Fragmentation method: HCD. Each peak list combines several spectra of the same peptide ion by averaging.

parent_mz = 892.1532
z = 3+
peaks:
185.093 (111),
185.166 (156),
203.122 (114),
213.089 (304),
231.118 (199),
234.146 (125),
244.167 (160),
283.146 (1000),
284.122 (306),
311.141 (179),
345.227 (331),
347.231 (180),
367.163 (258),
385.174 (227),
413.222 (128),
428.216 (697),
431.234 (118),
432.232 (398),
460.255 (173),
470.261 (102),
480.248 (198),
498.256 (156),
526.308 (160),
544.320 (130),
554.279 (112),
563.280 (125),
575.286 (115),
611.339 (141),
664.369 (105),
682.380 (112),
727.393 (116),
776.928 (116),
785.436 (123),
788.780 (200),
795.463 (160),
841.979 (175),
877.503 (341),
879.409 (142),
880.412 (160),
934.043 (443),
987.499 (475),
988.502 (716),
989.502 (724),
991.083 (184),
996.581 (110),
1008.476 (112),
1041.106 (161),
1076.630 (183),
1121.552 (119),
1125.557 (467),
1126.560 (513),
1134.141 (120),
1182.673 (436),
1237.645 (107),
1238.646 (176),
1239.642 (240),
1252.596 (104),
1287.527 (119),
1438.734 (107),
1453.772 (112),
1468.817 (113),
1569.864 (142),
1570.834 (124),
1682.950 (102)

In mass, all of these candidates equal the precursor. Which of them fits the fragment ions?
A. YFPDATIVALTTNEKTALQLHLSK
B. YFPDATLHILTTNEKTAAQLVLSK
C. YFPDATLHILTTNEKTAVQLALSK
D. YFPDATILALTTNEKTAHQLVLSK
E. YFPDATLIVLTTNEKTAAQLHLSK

Selected: D, YFPDATILALTTNEKTAHQLVLSK. The b and y ion matches total 8 for A, 8 for B, 8 for C, 15 for D and 9 for E.

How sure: confident
Ions assigned:
- y2, 234.146
- y3, 347.231
- y9, 996.581
- y13, 1468.817
- y14, 1569.864
- y14++, 785.436
- y15, 1682.950
- y15++, 841.979
- y16++, 877.503
- y17++, 934.043
- y19++, 1041.106
- y20++, 1076.630
- y21++, 1134.141
- y22++, 1182.673
- y22+++, 788.780
- b2, 311.141
- y14-NH3++, 776.928
- a2, 283.146
- internal PDA, 284.122
- internal PDAT, 385.174
- internal PDATI, 498.256
- internal PDATIL, 611.339